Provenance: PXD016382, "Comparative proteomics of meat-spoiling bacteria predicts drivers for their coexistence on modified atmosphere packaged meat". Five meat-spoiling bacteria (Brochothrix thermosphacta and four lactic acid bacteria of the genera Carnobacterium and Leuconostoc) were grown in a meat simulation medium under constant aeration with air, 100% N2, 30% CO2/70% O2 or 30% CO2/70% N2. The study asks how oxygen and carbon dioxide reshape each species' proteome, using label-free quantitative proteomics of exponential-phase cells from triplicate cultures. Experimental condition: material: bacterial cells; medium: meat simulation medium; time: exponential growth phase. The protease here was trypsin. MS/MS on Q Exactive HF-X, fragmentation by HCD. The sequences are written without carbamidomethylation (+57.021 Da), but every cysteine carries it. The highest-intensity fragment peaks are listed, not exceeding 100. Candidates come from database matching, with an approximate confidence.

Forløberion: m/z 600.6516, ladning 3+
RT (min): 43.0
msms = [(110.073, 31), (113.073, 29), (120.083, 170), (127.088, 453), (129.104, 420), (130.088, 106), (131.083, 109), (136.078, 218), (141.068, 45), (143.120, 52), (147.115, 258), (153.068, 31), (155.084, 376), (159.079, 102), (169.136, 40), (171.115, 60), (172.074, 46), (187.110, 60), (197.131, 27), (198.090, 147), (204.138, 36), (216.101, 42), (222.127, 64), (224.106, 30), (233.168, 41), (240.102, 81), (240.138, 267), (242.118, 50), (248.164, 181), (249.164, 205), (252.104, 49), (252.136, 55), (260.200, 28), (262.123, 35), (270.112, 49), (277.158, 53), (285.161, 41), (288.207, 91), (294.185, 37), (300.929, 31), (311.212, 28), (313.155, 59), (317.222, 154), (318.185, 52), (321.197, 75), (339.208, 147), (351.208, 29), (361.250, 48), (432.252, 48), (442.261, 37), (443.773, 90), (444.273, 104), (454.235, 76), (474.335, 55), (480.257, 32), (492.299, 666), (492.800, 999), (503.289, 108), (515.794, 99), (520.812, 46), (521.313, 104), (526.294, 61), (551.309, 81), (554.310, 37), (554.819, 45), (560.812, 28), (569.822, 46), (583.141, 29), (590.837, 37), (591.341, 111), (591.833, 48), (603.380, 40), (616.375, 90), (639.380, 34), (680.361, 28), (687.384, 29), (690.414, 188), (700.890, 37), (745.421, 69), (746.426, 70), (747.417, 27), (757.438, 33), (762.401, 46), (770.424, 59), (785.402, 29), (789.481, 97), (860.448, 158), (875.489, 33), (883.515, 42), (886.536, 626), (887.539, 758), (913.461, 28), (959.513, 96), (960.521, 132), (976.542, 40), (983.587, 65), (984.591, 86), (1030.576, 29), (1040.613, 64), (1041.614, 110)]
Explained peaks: {"y1 +K": 147.115, "y8": 875.489, "y9 +T": 976.542, "y14++": 762.401, "b2 +LY": 277.158, "y1-H2O": 129.104, "y1-NH3": 130.088, "y9-NH3": 959.513, "y9-NH3++": 480.257, "y13-NH3++": 680.361, "a2": 249.164, "Imm-F": 120.083, "Imm-Y": 136.078}
Suggested sequence: LYFNTNATDLEATAKK
How sure: high, 90%
PTMs: none
Calculated monoisotopic mass: 1798.9101 Da
Precursor mass error: +12.7 ppm
Bond coverage: 4 of 15
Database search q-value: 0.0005
From protein: Uncharacterized protein (CKN69_01855, A0A2R7ZZF6)
Order not shown by the fragments: L1-Y2, F3-A7, D9-K15